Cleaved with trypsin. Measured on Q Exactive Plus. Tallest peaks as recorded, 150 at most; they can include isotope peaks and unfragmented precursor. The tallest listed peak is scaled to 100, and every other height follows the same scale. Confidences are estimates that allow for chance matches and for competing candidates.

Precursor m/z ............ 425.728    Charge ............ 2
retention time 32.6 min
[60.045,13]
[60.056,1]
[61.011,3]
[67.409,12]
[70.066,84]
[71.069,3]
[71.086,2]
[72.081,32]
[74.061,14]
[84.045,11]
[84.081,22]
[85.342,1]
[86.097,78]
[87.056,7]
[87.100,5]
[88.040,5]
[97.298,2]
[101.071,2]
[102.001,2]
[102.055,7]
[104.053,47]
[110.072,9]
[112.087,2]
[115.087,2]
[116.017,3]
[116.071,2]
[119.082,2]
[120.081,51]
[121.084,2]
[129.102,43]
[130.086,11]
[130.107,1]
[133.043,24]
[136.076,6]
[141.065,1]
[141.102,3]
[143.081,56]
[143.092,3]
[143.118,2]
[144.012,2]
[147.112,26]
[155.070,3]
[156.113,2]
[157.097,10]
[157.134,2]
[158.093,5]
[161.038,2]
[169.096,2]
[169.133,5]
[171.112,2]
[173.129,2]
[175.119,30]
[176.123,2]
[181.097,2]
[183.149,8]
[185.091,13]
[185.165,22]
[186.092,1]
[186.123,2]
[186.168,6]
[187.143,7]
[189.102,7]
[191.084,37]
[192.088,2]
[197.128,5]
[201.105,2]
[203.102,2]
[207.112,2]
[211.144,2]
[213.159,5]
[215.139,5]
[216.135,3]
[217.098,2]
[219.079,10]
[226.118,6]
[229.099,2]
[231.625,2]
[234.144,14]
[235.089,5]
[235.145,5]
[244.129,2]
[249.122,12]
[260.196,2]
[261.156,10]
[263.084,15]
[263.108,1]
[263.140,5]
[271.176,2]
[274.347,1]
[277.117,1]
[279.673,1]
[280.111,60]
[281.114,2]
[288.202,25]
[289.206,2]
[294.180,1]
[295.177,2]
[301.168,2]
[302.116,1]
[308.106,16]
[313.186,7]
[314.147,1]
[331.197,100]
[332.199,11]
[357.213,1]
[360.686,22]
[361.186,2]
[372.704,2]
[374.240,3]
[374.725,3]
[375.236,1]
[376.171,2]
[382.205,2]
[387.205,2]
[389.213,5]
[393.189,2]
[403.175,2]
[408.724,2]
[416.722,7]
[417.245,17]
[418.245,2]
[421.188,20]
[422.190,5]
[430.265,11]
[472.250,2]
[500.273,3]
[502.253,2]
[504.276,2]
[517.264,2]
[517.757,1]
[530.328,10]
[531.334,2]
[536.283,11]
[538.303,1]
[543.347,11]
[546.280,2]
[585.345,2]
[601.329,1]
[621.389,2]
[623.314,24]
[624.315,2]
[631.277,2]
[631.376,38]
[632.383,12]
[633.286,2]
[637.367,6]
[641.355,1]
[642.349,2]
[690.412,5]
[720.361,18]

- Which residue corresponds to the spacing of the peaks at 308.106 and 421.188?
  The gap amounts to 113.082; the matching residue is leucine or isoleucine (L/I) at residue mass 113.084.

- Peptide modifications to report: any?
  Yes, list carbamidomethylation on C1.

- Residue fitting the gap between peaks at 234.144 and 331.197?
  Here the gap is 97.053, a match for proline (P) with its residue mass of 97.053.

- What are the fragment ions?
  y_1 +K = 147.11 | y_2 +S = 234.14 | y_3 +P = 331.20 | y_4 +V = 430.27 | y_5 +L = 543.35 | y_6 +F = 690.41 | b_2 +C[Carbamidomethyl]F = 308.11 | b_3 +L = 421.19 | y_1-18 = 129.10 | y_1-17 = 130.09 | y_2-18 = 216.14 | y_3-18 = 313.19 | b_3-18 = 403.18 | a_1 = 133.04 | a_2 = 280.11 | p-18^2 = 416.72 | internal PS-28 = 157.10 | internal VP-28 = 169.13 | internal PS = 185.09 | internal LV-28 = 185.17 | internal VP = 197.13 | internal LV = 213.16 | internal FL = 261.16 | imm. S = 60.05 | imm. P = 70.07 | imm. V = 72.08 | imm. K-17 = 84.08 | imm. L/I = 86.10 | imm. F = 120.08 | imm. P+i = 71.07 | imm. L/I+i = 87.10 | imm. F+i = 121.08 | y_1-18+i = 130.11 | internal LV-28+i = 186.17 | y_2+i = 235.15 | a_2+i = 281.11 | y_3+i = 332.20 | b_3+i = 422.19

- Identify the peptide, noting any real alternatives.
  C[Carbamidomethyl]FLVPSK - high
Likely co-fragmented peptide: MPSFVDR (2+, m/z 426.21): y_1 = 175.12 | b_2 = 229.10 | y_3 = 389.21 | y_4 = 536.28 | y_5 = 623.31 | y_6 = 720.36